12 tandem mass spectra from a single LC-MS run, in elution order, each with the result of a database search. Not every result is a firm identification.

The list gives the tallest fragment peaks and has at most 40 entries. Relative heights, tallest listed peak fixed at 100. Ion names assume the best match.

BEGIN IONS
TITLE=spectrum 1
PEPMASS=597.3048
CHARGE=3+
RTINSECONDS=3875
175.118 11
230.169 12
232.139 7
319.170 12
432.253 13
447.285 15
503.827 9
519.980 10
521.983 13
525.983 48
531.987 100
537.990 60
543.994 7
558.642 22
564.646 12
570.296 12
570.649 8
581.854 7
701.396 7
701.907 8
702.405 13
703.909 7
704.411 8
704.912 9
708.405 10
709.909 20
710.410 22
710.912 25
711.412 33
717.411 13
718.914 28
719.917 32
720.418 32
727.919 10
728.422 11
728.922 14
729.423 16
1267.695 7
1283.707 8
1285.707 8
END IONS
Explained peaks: 175.118 = y1 | 232.139 = y2 | 319.170 = y3 | 432.253 = y4 | 701.396 = y7-H3PO4 | 447.285 = b3-H3PO4++ | 503.827 = b4-H3PO4++ | 564.646 = precursor-H3PO4+++
Ranking:
* (tmtpro)-K(tmtpro)SS(ph)ISS(ph)ISGR (25%)
* (tmtpro)-K(tmtpro)S(ph)SISS(ph)ISGR (10%)
* (tmtpro)-K(tmtpro)SS(ph)IS(ph)SISGR (10%)

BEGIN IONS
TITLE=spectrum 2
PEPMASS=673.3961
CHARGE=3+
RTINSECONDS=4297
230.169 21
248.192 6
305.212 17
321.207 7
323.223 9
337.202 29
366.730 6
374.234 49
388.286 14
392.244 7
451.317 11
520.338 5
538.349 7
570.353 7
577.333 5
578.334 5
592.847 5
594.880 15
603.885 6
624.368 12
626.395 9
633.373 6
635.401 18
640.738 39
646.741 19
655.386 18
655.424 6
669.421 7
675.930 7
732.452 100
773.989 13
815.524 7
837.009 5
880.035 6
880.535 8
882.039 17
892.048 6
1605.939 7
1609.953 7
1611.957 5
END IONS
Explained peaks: 451.317 = y1 | 538.349 = y2 | 635.401 = y3 | 732.452 = y4 | 366.730 = y4++ | 626.395 = y6++ | 675.930 = y7++ | 773.989 = y9++ | 520.338 = y2-H2O | 570.353 = b3-H3PO4 | 669.421 = b4-H3PO4 | 594.880 = b6-H3PO4++ | 640.738 = precursor-H3PO4+++ | 815.524 = internal-PVVSK(tmtpro) | 305.212 = whole tag
Ranking:
* (tmtpro)-S(ph)PVVSK(tmtpro)PPSK(tmtpro) (99%)
Molecular formula: C70[13C]21H156N15[15N]6O26P; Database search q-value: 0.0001

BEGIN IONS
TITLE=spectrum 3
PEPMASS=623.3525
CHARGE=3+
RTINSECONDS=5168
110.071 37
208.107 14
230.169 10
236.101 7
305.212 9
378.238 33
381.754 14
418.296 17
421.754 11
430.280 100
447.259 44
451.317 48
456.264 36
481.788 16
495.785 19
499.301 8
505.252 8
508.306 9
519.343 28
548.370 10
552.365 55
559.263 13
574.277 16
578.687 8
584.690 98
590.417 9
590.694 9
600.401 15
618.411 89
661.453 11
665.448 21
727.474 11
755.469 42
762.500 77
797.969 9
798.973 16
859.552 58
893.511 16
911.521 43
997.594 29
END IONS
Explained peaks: 451.317 = y1 | 552.365 = y2 | 665.448 = y3 | 762.500 = y4 | 381.754 = y4++ | 859.552 = y5 | 430.280 = y5++ | 418.296 = b1 | 519.343 = b2 | 618.411 = b3 | 755.469 = b4 | 378.238 = b4++ | 421.754 = b5++ | 505.252 = b6++ | 508.306 = y7-H3PO4++ | 600.401 = b3-H2O | 911.521 = b6-H3PO4 | 456.264 = b6-H3PO4++ | 590.417 = a3 | 727.474 = a4 | 590.694 = precursor-H3PO4+++ | 110.071 = immonium H | 305.212 = whole tag
Ranking:
* (tmtpro)-ITVHSS(ph)PPLTK(tmtpro) (95%)
Molecular formula: C69[13C]14H141N16[15N]4O25P; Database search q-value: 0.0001

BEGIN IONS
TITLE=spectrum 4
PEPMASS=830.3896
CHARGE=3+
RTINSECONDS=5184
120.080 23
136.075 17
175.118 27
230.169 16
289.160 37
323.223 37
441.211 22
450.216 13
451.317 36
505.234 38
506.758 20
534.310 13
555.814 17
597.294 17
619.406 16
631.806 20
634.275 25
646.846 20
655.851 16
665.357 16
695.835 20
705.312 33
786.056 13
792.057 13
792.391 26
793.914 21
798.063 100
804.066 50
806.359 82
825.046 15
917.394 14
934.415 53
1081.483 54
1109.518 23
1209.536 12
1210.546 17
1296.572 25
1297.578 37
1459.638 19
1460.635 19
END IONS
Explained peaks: 175.118 = y1 | 289.160 = y2 | 505.234 = y4 | 634.275 = y5 | 705.312 = y6 | 806.359 = y7 | 934.415 = y8 | 1081.483 = y9 | 1209.536 = y10 | 1296.572 = y11 | 1459.638 = y12 | 597.294 = b7++ | 917.394 = y8-NH3 | 450.216 = b5-H2O++ | 506.758 = b6-H2O++ | 631.806 = b8-H2O++ | 655.851 = b9-H3PO4++ | 695.835 = b9-H2O++ | 120.080 = immonium F | 136.075 = immonium Y | 1210.546 = y10 13C | 1297.578 = y11 13C | 1460.635 = y12 13C
Ranking:
* (tmtpro)-RSTS(ph)TLYSQFQTAESENR (40%)
* (tmtpro)-RS(ph)TSTLYSQFQTAESENR (20%)
* (tmtpro)-RSTST(ph)LYSQFQTAESENR (20%)
* (tmtpro)-RST(ph)STLYSQFQTAESENR (15%)

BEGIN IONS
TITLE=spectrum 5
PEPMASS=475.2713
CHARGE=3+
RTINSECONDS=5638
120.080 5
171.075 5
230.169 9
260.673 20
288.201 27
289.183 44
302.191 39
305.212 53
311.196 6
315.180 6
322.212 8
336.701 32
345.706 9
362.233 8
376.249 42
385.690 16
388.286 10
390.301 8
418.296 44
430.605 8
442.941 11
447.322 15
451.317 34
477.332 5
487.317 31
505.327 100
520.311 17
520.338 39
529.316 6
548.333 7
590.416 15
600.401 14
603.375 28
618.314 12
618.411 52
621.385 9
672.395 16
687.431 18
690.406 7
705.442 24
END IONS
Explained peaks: 451.317 = y1 | 618.314 = y2 | 418.296 = b1 | 505.327 = b2 | 618.411 = b3 | 705.442 = b4 | 520.338 = y2-H3PO4 | 260.673 = y2-H3PO4++ | 621.385 = y3-H3PO4 | 311.196 = y3-H3PO4++ | 487.317 = b2-H2O | 600.401 = b3-H2O | 687.431 = b4-H2O | 390.301 = a1 | 477.332 = a2 | 590.416 = a3 | 305.212 = whole tag
Ranking:
* (tmtpro)-LSLSTS(ph)K(tmtpro) (99%)
Molecular formula: C47[13C]14H109N10[15N]4O21P; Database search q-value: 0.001

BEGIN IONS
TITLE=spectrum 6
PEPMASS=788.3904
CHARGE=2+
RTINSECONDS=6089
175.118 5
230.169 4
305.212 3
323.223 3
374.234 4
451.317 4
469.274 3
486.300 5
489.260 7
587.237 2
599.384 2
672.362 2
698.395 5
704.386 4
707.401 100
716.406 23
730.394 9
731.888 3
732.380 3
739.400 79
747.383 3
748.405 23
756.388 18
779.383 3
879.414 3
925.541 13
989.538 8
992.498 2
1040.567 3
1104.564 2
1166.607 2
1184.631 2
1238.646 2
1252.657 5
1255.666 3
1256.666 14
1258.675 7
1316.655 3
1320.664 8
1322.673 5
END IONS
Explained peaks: 175.118 = y1 | 486.300 = y4 | 599.384 = y5 | 989.538 = y9 | 1104.564 = y10 | 587.237 = b2 | 469.274 = y4-NH3 | 925.541 = y9-CH4SO | 1040.567 = y10-CH4SO | 489.260 = b2-H3PO4 | 732.380 = b5-H3PO4 | 879.414 = b6-H3PO4 | 992.498 = b7-H3PO4 | 739.400 = precursor-H3PO4++ | 756.388 = precursor-CH4SO++ | 779.383 = precursor-H2O++ | 305.212 = whole tag
Ranking:
* (tmtpro)-S(ph)DSGVM(ox)LPTLR (95%)
Molecular formula: C57[13C]7H112N15[15N]2O24PS; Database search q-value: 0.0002

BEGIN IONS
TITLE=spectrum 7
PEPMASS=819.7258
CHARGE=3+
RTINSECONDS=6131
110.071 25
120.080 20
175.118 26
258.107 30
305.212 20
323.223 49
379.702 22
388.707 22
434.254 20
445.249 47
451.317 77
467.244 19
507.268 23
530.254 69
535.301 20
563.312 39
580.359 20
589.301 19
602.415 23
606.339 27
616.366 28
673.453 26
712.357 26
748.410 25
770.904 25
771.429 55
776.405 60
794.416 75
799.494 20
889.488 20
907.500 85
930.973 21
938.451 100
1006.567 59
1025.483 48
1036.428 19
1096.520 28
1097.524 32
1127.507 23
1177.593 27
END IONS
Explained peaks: 175.118 = y1 | 530.254 = y4 | 1036.428 = y8 | 434.254 = b1 | 535.301 = b2 | 606.339 = b3 | 794.416 = b5 | 907.500 = b6 | 1006.567 = b7 | 712.357 = y6-H3PO4 | 938.451 = y8-H3PO4 | 1025.483 = y9-H3PO4 | 1096.520 = y10-H3PO4 | 776.405 = b5-H2O | 889.488 = b6-H2O | 258.107 = internal-QE | 305.212 = whole tag | 1097.524 = y10-H3PO4 13C
Ranking:
* (tmtpro)-ETASTLVQEASPELS(ph)PEER (95%)
Molecular formula: C94[13C]7H167N24[15N]2O42P; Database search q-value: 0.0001

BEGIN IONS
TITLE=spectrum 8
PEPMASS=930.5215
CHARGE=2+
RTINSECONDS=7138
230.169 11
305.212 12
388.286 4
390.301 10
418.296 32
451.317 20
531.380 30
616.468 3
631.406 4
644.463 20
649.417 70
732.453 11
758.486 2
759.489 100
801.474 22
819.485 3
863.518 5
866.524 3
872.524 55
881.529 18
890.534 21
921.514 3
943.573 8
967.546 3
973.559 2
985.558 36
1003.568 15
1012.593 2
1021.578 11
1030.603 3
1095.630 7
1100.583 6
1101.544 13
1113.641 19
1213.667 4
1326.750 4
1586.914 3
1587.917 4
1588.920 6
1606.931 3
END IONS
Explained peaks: 451.317 = y1 | 649.417 = y3 | 1101.544 = y7 | 418.296 = b1 | 531.380 = b2 | 644.463 = b3 | 759.489 = b4 | 943.573 = b6 | 1030.603 = b7 | 631.406 = y3-H2O | 732.453 = y4-H3PO4 | 819.485 = y5-H3PO4 | 1003.568 = y7-H3PO4 | 1012.593 = b7-H2O | 1113.641 = b8-H3PO4 | 390.301 = a1 | 616.468 = a3 | 881.529 = precursor-H3PO4++ | 921.514 = precursor-H2O++ | 305.212 = whole tag
Ranking:
* (tmtpro)-LLLDPSST(ph)PTK(tmtpro) (99%)
Molecular formula: C68[13C]14H141N14[15N]4O27P; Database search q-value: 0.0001

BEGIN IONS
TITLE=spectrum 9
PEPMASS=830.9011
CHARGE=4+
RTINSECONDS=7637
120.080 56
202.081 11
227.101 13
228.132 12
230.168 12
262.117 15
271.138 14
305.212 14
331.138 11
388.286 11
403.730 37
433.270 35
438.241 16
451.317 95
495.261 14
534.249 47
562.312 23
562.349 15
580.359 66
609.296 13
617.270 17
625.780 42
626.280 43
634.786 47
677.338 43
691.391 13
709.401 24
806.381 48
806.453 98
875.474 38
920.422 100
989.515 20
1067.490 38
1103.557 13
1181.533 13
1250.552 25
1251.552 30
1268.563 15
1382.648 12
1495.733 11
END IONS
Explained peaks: 451.317 = y1 | 580.359 = y2 | 709.401 = y3 | 806.453 = y4 | 403.730 = y4++ | 433.270 = b1 | 562.312 = b2 | 677.338 = b3 | 806.381 = b4 | 920.422 = b5 | 1067.490 = b6 | 1181.533 = b7 | 1268.563 = b8 | 562.349 = y2-H2O | 691.391 = y3-H2O | 875.474 = y5-H3PO4 | 438.241 = y5-H3PO4++ | 989.515 = y6-H3PO4 | 495.261 = y6-H3PO4++ | 1103.557 = y7-H3PO4 | 1250.552 = b8-H2O | 202.081 = internal-NS | 227.101 = internal-PE | 228.132 = internal-NL | 262.117 = internal-NF | 271.138 = internal-NGV | 120.080 = immonium F | 305.212 = whole tag | 1251.552 = b8-H2O 13C
Ranking:
* (tmtpro)-QEDENFNSLLQNGVNLNNS(ph)PEEK(tmtpro) (99%)
Molecular formula: C125[13C]14H221N34[15N]4O53P; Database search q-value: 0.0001

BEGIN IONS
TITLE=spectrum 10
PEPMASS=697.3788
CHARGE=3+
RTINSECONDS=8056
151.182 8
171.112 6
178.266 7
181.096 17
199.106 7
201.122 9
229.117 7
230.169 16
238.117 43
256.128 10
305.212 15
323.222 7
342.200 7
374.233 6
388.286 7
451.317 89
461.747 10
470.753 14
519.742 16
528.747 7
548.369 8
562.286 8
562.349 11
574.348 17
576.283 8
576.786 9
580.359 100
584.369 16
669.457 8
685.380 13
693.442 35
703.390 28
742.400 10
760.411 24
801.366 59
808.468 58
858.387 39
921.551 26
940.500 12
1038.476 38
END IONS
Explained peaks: 451.317 = y1 | 580.359 = y2 | 693.442 = y3 | 808.468 = y4 | 921.551 = y5 | 801.366 = b4 | 858.387 = b5 | 562.349 = y2-H2O | 574.348 = b3-H3PO4 | 703.390 = b4-H3PO4 | 760.411 = b5-H3PO4 | 1038.476 = b7-H2O | 171.112 = internal-PT-CO | 181.096 = internal-PT-H2O | 199.106 = internal-PT | 201.122 = internal-LD-CO | 229.117 = internal-LD | 238.117 = internal-GPT-H2O | 256.128 = internal-GPT | 342.200 = internal-ILD | 305.212 = whole tag
Ranking:
* (tmtpro)-SS(ph)LEGPTILDIEK(tmtpro) (50%)
* (tmtpro)-S(ph)SLEGPTILDIEK(tmtpro) (50%)

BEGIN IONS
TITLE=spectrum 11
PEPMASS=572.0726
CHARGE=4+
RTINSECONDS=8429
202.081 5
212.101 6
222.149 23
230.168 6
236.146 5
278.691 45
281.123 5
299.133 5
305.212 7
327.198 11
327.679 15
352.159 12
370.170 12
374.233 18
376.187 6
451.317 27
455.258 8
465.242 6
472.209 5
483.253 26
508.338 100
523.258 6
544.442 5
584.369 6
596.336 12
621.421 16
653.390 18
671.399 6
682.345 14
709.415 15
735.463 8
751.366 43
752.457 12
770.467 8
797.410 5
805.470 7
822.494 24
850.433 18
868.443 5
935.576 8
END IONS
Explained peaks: 451.317 = y1 | 508.338 = y2 | 621.421 = y3 | 735.463 = y4 | 822.494 = y5 | 935.576 = y6 | 709.415 = y12++ | 472.209 = b1 | 682.345 = b3 | 868.443 = b5 | 805.470 = y5-NH3 | 584.369 = b3-H3PO4 | 671.399 = b4-H3PO4 | 751.366 = b4-H2O | 770.467 = b5-H3PO4 | 850.433 = b5-H2O | 202.081 = internal-SN | 212.101 = internal-PGG | 299.133 = internal-PGGS | 370.170 = internal-PGGSA | 483.253 = internal-PGGSAL | 305.212 = whole tag
Ranking:
* (tmtpro)-S(ph)PISVPGGSALISNLGK(tmtpro) (99%)
Molecular formula: C86[13C]14H172N21[15N]4O32P; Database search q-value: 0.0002

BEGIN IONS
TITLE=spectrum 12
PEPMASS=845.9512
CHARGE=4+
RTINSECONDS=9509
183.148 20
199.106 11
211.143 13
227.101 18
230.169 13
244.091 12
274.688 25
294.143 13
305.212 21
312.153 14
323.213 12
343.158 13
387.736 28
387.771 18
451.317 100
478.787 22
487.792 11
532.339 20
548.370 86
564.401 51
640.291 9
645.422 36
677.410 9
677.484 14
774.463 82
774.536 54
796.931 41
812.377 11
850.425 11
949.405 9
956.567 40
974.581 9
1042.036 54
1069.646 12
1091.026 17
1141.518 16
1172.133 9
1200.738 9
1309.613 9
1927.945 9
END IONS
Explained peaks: 451.317 = y1 | 548.370 = y2 | 274.688 = y2++ | 677.410 = y3 | 387.736 = y4++ | 1091.026 = y17++ | 532.339 = b2 | 645.422 = b3 | 774.463 = b4 | 974.581 = b6 | 1200.738 = b8 | 1042.036 = y17-H3PO4++ | 956.567 = b6-H2O | 1069.646 = b7-H2O | 183.148 = internal-LP-CO | 199.106 = internal-PE-CO | 211.143 = internal-LP | 227.101 = internal-PE | 312.153 = internal-PDV | 305.212 = whole tag
Ranking:
* (tmtpro)-NLIELSLLPSDTGRPDVFS(ph)PAPEPK(tmtpro) (60%)
* (tmtpro)-NLIELSLLPS(ph)DTGRPDVFSPAPEPK(tmtpro) (20%)
* (tmtpro)-NLIELSLLPSDT(ph)GRPDVFSPAPEPK(tmtpro) (10%)

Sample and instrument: The sample: fraction: 7. Digested with trypsin. These are HCD spectra.